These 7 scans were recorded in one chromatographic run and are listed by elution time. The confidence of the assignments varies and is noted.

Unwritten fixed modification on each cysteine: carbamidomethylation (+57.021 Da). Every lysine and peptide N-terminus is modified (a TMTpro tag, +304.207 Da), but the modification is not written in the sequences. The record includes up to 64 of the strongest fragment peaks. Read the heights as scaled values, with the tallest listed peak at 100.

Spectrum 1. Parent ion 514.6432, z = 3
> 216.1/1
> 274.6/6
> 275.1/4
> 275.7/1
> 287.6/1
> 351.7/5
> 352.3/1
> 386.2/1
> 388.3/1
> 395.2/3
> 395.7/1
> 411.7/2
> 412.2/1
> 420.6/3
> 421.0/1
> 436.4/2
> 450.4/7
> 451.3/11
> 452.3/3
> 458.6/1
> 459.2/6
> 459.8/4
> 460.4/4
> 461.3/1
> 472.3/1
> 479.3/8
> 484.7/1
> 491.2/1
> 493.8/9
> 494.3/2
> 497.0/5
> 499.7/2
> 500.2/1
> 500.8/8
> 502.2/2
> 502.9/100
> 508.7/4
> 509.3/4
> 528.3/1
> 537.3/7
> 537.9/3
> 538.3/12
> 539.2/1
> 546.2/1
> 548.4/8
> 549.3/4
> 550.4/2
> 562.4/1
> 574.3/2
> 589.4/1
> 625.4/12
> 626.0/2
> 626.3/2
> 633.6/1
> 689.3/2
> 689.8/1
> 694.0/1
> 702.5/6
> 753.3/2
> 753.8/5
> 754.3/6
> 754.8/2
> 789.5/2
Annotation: 451.3 y1 +K | 538.3 y2 +S | 625.4 y3 +S | 574.3 b3 +GVL | 702.5 b4 +Q | 351.7 b4++ | 395.2 b5++ +S | 459.2 b6++ +Q | 502.9 b7++ +S | 493.8 b7-H2O++ | 537.3 b8-H2O++ | 452.3 y1 isotope | 539.2 y2 isotope
Best match: GVLQSQSSK - very likely
Theoretical neutral mass: 1540.9070 Da
Precursor error: +0.5 ppm
Taxon: Streptomyces formicae
Observed mass: 1540.908 Da
Residues whose order the peaks leave open: G1-L3

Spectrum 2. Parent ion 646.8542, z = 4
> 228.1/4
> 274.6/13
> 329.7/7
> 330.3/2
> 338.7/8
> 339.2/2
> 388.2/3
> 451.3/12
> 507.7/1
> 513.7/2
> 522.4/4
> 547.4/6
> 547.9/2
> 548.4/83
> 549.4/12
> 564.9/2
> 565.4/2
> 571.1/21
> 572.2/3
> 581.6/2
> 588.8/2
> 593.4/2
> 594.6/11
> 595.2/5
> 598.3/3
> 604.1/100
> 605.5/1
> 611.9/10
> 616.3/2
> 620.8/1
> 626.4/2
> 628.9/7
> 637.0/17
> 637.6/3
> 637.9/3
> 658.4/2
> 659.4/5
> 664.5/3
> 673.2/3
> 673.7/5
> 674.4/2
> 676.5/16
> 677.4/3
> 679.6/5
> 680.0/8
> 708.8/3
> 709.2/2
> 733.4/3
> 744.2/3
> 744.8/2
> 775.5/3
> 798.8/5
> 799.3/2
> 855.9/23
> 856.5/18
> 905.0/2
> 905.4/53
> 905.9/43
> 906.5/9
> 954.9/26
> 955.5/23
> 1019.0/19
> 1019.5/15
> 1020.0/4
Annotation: 451.3 y1 +K | 548.4 y2 +P | 676.5 y3 +Q | 338.7 y3++ | 775.5 y4 +V | 388.2 y4++ | 680.0 y16+++ | 547.4 b3 +GAN | 733.4 b5 +GQ[Deamidated] | 798.8 b13++ | 855.9 b14++ +N | 905.4 b15++ +V | 954.9 b16++ +V | 1019.0 b17++ +Q | 658.4 y3-H2O | 659.4 y3-NH3 | 274.6 y2++ or b3++ | 604.1 b4 or b15+++ | 549.4 y2 isotope
Best match: GANGQ[Deamidated]PALTTHDQNVVQPK - long shot; else GAN[Deamidated]GQPALTTHDQNVVQPK - long shot
Observed mass: 2583.388 Da

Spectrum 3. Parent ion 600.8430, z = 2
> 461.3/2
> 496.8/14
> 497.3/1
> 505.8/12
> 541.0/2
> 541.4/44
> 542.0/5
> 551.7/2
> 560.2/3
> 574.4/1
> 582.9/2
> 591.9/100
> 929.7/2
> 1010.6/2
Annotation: 1010.6 b7 | 591.9 p-H2O++
Best match: IVFSSTAAT - toss-up; else LVFSSTAAT - long shot
Observed mass: 1199.671 Da

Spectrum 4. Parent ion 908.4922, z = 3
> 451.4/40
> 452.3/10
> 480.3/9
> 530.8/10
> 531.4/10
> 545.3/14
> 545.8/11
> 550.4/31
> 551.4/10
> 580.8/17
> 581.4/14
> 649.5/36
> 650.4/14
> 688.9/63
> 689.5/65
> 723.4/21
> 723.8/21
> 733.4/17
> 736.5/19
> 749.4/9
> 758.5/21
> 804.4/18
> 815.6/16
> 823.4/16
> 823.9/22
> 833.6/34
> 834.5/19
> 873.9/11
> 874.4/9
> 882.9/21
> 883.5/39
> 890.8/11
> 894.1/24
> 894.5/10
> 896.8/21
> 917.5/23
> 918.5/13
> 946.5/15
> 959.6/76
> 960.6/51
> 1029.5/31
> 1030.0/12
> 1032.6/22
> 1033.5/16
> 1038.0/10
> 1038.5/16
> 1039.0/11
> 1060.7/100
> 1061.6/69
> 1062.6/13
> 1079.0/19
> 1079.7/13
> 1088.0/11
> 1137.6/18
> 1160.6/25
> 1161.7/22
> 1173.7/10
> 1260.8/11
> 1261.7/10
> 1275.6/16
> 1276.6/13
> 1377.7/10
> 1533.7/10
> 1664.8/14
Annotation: 451.4 y1 +K | 550.4 y2 +V | 649.5 y3 +V | 736.5 y4 +S | 833.6 y5 +P | 959.6 y7 +GS[Dehydrated] | 480.3 y7++ | 1060.7 y8 +T | 1173.7 y9 +I | 1260.8 y10 +S | 733.4 b4 | 804.4 b5 +A | 917.5 b6 +L | 1032.6 b7 +D | 1275.6 b10 +GAD | 688.9 b11++ +T | 882.9 b15++ | 946.5 b17++ +GS[Dehydrated] | 1038.5 b19++ +PS | 723.4 b12-H2O++ | 823.4 b14-H2O++ | 1160.6 b9 or y21++ | 452.3 y1 isotope | 551.4 y2 isotope | 650.4 y3 isotope | 834.5 y5 isotope | 918.5 b6 isotope | 1033.5 b7 isotope | 1061.6 y8 isotope | 1261.7 y10 isotope | 1276.6 b10 isotope
Best match: VDVDALDGADTSSITGS[Dehydrated]PSVVK - very likely
Theoretical neutral mass: 2722.4522 Da
Precursor error: +0.9 ppm
Taxon: Streptomyces formicae
Observed mass: 2722.455 Da
Residues whose order the peaks leave open: V1-D4, G8-D10, G16-S17

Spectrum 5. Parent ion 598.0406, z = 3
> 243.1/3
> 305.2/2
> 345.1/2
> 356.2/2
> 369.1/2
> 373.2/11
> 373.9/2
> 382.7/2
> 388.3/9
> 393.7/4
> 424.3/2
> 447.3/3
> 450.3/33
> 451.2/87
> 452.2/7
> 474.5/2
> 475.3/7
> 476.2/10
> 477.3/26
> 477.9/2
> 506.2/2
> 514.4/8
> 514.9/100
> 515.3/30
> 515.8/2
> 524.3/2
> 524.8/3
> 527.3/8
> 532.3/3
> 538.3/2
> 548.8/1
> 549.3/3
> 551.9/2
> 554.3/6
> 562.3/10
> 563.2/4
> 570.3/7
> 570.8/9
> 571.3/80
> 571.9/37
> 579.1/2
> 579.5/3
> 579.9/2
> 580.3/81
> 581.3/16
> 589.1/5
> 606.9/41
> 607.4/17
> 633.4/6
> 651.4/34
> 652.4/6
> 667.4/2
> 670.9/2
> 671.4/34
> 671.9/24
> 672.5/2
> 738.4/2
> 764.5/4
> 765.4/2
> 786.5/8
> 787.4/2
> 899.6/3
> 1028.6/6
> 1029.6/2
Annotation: 451.2 y1 +K | 580.3 y2 +Q[Deamidated] | 651.4 y3 +A | 764.5 y4 +L | 475.3 b2 +AV | 786.5 b5 +PTI | 393.7 b5++ | 899.6 b6 +L | 450.3 b6++ | 1028.6 b7 +E | 514.9 b7++ | 571.3 b8++ +L | 606.9 b9++ +A | 671.4 b10++ +Q[Deamidated] | 633.4 y3-H2O | 554.3 b3-H2O | 562.3 y2-H2O or b8-H2O++ | 452.2 y1 isotope | 581.3 y2 isotope | 652.4 y3 isotope | 765.4 y4 isotope | 787.4 b5 isotope | 1029.6 b7 isotope
Best match: AVPTILELAQ[Deamidated]K - near certain
Theoretical neutral mass: 1791.1003 Da
Precursor error: -0.2 ppm
Taxon: Streptomyces formicae
Observed mass: 1791.100 Da
Residues whose order the peaks leave open: A1-V2, P3-I5

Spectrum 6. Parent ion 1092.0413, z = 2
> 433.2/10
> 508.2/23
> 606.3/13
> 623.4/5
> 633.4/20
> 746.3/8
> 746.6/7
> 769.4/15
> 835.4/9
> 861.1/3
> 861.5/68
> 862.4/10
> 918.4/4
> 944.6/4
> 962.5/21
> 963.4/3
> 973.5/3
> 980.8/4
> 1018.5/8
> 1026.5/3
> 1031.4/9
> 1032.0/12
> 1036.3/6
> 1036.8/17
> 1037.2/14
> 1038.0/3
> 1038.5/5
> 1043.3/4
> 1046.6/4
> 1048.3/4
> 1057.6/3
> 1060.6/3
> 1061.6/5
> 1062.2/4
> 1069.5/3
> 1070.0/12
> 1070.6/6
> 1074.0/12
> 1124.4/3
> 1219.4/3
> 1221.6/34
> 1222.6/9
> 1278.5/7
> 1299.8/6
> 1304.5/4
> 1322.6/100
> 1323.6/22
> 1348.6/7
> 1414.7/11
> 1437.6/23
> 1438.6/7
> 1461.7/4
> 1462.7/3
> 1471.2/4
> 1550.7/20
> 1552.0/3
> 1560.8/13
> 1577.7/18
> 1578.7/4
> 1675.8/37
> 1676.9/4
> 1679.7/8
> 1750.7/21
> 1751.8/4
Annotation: 508.2 y3 +FWR | 623.4 y4 +D | 835.4 y6 +LV | 1124.4 y8 +CE | 1221.6 y9 +P | 1322.6 y10 +T | 1437.6 y11 +D | 1550.7 y12 +I | 1679.7 y13 +E | 1750.7 y14 +A | 433.2 b1 +Q | 633.4 b3 +AE | 861.5 b5 +ID | 962.5 b6 +T | 1348.6 b9 +PCE | 1461.7 b10 +L | 1560.8 b11 +V | 1675.8 b12 +D | 606.3 y4-NH3 | 944.6 b6-H2O | 862.4 b5 isotope | 963.4 b6 isotope | 1222.6 y9 isotope | 1323.6 y10 isotope | 1438.6 y11 isotope | 1462.7 b10 isotope | 1676.9 b12 isotope | 1751.8 y14 isotope
Best match: QAEIDTPCELVDFWR - near certain
Theoretical neutral mass: 2182.0689 Da
Precursor error: -0.4 ppm
Observed mass: 2182.068 Da
Residues whose order the peaks leave open: C8-E9, F13-R15

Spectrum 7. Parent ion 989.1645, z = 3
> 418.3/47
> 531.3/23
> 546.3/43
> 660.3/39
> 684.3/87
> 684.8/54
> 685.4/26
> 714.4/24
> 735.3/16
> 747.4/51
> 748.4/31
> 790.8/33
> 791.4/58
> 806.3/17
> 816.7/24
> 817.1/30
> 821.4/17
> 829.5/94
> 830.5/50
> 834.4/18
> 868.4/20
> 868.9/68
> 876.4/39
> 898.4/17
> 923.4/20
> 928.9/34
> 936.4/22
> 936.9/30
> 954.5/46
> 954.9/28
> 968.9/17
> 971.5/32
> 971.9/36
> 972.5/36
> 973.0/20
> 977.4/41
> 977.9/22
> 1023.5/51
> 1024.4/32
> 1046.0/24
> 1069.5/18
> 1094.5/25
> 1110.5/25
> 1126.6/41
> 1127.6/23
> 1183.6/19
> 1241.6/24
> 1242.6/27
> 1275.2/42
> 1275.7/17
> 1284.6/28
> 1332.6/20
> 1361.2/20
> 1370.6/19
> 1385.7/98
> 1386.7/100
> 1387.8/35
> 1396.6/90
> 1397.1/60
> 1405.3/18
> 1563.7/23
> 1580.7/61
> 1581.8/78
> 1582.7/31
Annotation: 531.3 y5 | 660.3 y6 +E | 747.4 y7 +S | 876.4 y8 +E | 1023.5 y9 +F | 1094.5 y10 +A | 1241.6 y11 +F | 1370.6 y12 +E | 1580.7 y14 +PI | 790.8 y14++ | 1069.5 y20++ | 546.3 b2 +IQ | 714.4 b4 +PA | 829.5 b5 +D | 1183.6 b9 | 1284.6 b10 +T | 1385.7 b11 +T | 936.9 b15++ | 972.5 b16++ +A | 1046.0 b17++ +F | 1110.5 b18++ +E | 1332.6 b22++ | 1396.6 b24++ +GA | 1563.7 y14-NH3 | 418.3 b1 or y4 | 1126.6 b8 or y21++ | 748.4 y7 isotope | 830.5 b5 isotope | 1024.4 y9 isotope | 1386.7 b11 isotope
Best match: IQPADPAEGTTPIEFAFESELDGAR - near certain
Theoretical neutral mass: 2964.4677 Da
Precursor error: +1.3 ppm
Taxon: Streptomyces formicae
Observed mass: 2964.472 Da
Residues whose order the peaks leave open: I1-Q2, P3-A4, P6-G9, P12-I13, L21-D22, G23-A24

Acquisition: The sample originates from Streptomyces formicae. Digested with trypsin. Spectra were acquired by CID fragmentation; the instrument was Orbitrap Eclipse. Fragment m/z values are accurate only to about 0.5.